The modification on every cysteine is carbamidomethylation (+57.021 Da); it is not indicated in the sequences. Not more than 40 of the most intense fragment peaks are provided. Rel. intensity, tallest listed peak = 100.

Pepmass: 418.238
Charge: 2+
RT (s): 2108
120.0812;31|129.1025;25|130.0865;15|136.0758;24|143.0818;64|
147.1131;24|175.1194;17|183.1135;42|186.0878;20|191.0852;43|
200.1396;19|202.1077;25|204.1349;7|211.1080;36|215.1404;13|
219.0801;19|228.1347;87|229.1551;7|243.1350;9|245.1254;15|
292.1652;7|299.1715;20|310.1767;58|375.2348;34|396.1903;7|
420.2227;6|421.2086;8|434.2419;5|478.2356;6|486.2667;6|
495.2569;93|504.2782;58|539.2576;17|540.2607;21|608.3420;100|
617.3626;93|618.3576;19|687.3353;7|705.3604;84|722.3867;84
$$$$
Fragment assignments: y1 +K = 147.11, y2 +Y = 310.18, y4 +GQ = 495.26, y5 +L = 608.34, y6 +N = 722.39, b2 +LN = 228.13, y1-H2O = 129.10, y1-NH3 = 130.09, y2-H2O = 292.17, y3-H2O = 420.22, y3-NH3 = 421.21, y4-NH3 = 478.24, y6-NH3 = 705.36, b2-NH3 = 211.11, a2 = 200.14, int GQ = 186.09, int LGQ = 299.17, Y immonium = 136.08
Top candidate: LNLGQYK
P(correct): 99%
Formula: C38H62N10O11; Calculated monoisotopic mass: 834.4600 Da; Backbone bonds with an ion: 5 of 6; Protein match: E3 ubiquitin-protein ligase TRIM69 (TRIM69, Q86WT6); Organism: Homo sapiens; Neutral mass: 834.461 Da

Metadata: The sample material stems from Homo sapiens. The digest was prepared with trypsin. Peptides were fragmented with HCD.